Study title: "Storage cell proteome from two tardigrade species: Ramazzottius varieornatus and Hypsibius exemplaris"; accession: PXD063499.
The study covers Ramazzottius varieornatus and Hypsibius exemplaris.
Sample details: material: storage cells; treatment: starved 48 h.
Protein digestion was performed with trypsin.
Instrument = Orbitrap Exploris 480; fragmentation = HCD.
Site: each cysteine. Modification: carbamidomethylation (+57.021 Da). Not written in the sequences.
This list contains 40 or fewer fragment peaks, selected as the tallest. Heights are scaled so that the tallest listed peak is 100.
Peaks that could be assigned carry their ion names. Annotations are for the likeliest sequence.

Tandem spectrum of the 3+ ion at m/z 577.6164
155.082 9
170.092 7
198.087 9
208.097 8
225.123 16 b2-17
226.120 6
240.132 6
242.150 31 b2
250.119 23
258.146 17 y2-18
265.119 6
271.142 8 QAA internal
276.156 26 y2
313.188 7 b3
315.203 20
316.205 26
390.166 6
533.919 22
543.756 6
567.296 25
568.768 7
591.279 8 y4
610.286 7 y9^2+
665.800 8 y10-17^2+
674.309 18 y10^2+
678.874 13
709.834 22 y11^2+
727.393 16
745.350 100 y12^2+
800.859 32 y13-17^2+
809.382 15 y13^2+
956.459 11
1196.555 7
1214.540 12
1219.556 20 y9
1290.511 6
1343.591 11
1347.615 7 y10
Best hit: IQAAQDEVREWEEK
Match confidence: very strong
Other contenders: -
Modified residues: none
Formula: C74H115N21O27
Precursor error: +0.1 ppm
Backbone bonds with an ion: 7 of 13
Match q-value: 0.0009
Protein: Sorting nexin-2 (RvY_11118-1, A0A1D1VHH7)
Taxon: Ramazzottius varieornatus
Order taken from the database: D6-E10, W11-E12, E13-K14